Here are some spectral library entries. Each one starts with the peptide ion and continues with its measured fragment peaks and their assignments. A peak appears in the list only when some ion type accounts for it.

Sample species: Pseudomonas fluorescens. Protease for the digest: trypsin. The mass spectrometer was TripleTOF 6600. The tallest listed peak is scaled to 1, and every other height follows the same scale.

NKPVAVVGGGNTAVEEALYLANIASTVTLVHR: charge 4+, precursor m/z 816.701
86.094 <0.084> L/I immonium; 226.122 <0.046> b2-NH3; 229.117 <0.046> internal VE; 330.131 <0.044> internal EEA; 411.240 <0.053> y3;
462.238 <0.039> internal YLAN; 510.296 <0.062> b5; 524.334 <0.043> y4; 583.331 <0.055> b13^2+; 609.371 <0.401> b6;
625.374 <0.114> y5; 708.434 <0.191> b7; 724.445 <0.076> y6; 765.453 <0.042> b8; 812.444 <0.075> prec-NH3^4+;
825.503 <0.088> y7; 871.494 <0.066> y16^2+; 912.525 <0.309> y8; 935.498 <0.043> b19^2+; 983.564 <1.000> y9;
1000.550 <0.119> y18^2+; 1050.079 <0.092> y19^2+; 1050.584 <0.290> y31^3+; 1094.612 <0.038> b12; 1096.642 <0.133> y10;
1165.636 <0.189> b13; 1193.650 <0.050> y11-NH3; 1210.696 <0.341> y11; 1264.698 <0.167> b14; 1278.683 <0.057> y25^2+;
1281.723 <0.360> y12; 1394.807 <0.220> y13; 1557.875 <0.196> y14; 1670.964 <0.142> y15; 1871.044 <0.212> y17;
2170.203 <0.134> y20
Est. probability: 0.99

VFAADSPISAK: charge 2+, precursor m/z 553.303
86.098 <0.016> L/I immonium; 120.082 <0.014> F immonium; 219.148 <0.082> a2; 247.143 <0.061> b2; 318.180 <0.010> b3;
602.353 <0.028> y6; 717.370 <0.076> y7; 788.418 <0.144> y8; 859.454 <0.515> y9; 1006.519 <0.046> y10;
1105.594 <1.000> prec
Est. probability: 0.90

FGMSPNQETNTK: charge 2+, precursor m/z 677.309
104.054 <0.014> M immonium; 120.081 <0.021> F immonium; 205.100 <0.014> b2; 336.135 <0.015> b3; 405.165 <0.013> b4-H2O;
423.166 <0.034> b4; 463.250 <0.012> y4; 466.235 <0.022> y8^2+; 592.292 <0.013> y5; 668.295 <0.014> prec-H2O^2+;
720.339 <0.013> y6; 834.397 <0.035> y7; 914.427 <0.012> y8-NH3; 931.454 <0.492> y8; 1018.480 <0.195> y9;
1149.531 <0.013> y10; 1206.543 <0.013> y11; 1353.617 <1.000> prec
Est. probability: 0.99

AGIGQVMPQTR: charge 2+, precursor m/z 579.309
86.098 <0.024> L/I immonium; 501.280 <0.083> y4; 632.317 <0.082> y5; 657.334 <0.016> b7; 731.385 <0.143> y6;
859.450 <0.022> y7; 916.467 <0.116> y8; 1157.603 <1.000> prec
Est. probability: 0.99

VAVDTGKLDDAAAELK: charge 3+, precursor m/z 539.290
86.097 <0.192> L/I immonium; 129.102 <0.120> y1-H2O; 143.119 <0.253> a2; 171.113 <0.278> b2; 531.310 <0.043> y5;
602.344 <0.103> y6; 717.375 <0.232> y7; 723.379 <1.000> y14^2+; 832.404 <0.178> y8; 945.492 <0.293> y9;
1130.606 <0.047> y11; 1231.655 <0.130> y12; 1346.684 <0.586> y13; 1516.783 <0.414> y15
Est. probability: 0.99

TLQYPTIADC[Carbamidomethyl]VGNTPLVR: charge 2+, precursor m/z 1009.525
86.097 <0.012> L/I immonium; 187.146 <0.012> a2; 215.137 <0.016> b2; 242.152 <0.010> internal LQ; 292.129 <0.012> internal QY;
343.198 <0.097> b3; 478.268 <0.010> a4; 484.326 <0.034> y4; 506.263 <0.035> b4; 585.372 <0.019> y5;
756.439 <0.111> y7; 756.895 <0.021> y14^2+; 799.431 <0.022> b7-H2O; 817.446 <0.033> b7; 838.417 <0.020> y15^2+;
855.500 <0.014> y8; 1003.499 <0.013> b9; 1015.539 <0.030> y9; 1130.569 <0.102> y10; 1201.604 <0.202> y11;
1262.631 <0.018> b11; 1314.682 <0.072> y12; 1415.721 <0.043> y13; 1495.780 <0.020> y14-NH3; 1512.792 <1.000> y14;
1803.888 <0.013> y16
Est. probability: 0.99